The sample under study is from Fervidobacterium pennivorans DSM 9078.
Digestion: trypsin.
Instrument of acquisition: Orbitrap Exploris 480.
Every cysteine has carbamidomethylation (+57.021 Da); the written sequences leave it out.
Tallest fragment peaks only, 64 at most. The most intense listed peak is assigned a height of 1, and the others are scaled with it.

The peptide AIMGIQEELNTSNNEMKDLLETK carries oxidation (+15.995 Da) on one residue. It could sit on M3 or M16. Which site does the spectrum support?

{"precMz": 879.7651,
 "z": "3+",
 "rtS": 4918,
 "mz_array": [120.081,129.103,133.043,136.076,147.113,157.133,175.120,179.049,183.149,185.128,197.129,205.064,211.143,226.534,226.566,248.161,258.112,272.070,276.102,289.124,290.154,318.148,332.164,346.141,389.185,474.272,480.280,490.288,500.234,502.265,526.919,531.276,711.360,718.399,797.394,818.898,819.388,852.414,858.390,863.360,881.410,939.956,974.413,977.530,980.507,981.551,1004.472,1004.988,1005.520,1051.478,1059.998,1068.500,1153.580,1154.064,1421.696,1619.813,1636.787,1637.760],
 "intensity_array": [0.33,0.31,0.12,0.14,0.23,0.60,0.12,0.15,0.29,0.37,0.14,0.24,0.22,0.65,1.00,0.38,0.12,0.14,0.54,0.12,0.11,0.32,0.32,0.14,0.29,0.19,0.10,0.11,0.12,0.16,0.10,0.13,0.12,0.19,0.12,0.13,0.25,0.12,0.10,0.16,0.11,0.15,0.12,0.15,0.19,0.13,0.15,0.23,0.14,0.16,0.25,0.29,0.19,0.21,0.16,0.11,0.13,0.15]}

Checked against b3 at 332.164, b4 at 389.185 and y12 at 1421.696: M3 fits, no fit for M16. The site of modification is M3; the peptide is AIM(+15.99)GIQEELNTSNNEMKDLLETK.

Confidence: firm
Ions assigned: y1-18 = 129.103 | y1 = 147.113 | a2 = 157.133 | b2 = 185.128 | y2 = 248.161 | internal IM(+15.99)G = 318.148 | b3 = 332.164 | b4 = 389.185 | a5 = 474.272 | y4 = 490.288 | internal IQEE = 500.234 | b5 = 502.265 | y6 = 718.399 | y14^2 = 818.898 | y16^2 = 939.956 | y8 = 977.530 | y17^2 = 1004.472 | y18-17^2 = 1059.998 | y12 = 1421.696 | y14 = 1636.787